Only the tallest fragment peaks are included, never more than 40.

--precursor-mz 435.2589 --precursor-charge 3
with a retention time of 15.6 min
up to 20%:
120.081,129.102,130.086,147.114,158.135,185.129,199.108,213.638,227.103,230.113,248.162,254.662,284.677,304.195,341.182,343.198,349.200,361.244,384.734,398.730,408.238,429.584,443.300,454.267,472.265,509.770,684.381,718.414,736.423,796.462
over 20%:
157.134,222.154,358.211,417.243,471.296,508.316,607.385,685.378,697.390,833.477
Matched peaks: 471.296 is b4, 417.243 is y7 2+, 508.316 is y4, 833.477 is y7, 358.211 is b3, 607.385 is y5, 697.390 is b6, 227.103 is internal PE, 361.244 is y3, 120.081 is imm(F), 736.423 is y6, 129.102 is y1-H2O, 408.238 is y7-H2O 2+, 343.198 is internal TQI, 304.195 is y5 2+, 230.113 is internal TQ, 254.662 is y4 2+, 147.114 is y1, 796.462 is b7, 248.162 is y2, 349.200 is b6 2+, 443.300 is a4, 472.265 is b8 2+, 454.267 is b4-NH3, 718.414 is y6-H2O, 284.677 is b5 2+, 429.584 is parent-NH3 3+, 398.730 is b7 2+, 341.182 is b3-NH3, 130.086 is y1-NH3, 199.108 is internal PE-CO
Candidate: KTQIPEVFLTK
Confidence in the match: 0.99
Modifications: none
Calculated mass: 1302.7547 Da
Explained intensity: 80%
Measured neutral mass: 1302.755 Da

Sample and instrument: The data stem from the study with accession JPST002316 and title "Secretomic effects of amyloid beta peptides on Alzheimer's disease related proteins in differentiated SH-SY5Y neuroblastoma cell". The material is from Homo sapiens. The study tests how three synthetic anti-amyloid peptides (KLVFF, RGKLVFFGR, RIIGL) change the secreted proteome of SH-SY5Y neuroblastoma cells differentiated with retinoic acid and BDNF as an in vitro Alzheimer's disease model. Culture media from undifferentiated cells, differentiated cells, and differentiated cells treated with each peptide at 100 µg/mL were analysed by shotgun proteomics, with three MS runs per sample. Conditions of this sample: strain: SH-SY5Y; material: culture medium (secretome); differentiation: retinoic acid and BDNF; dose: 100 µg/mL; medium: DMEM with 10% FBS; method: nanoLC ZenoTOF 7600 DDA. Digestion was done with trypsin. Dissociation method: HCD.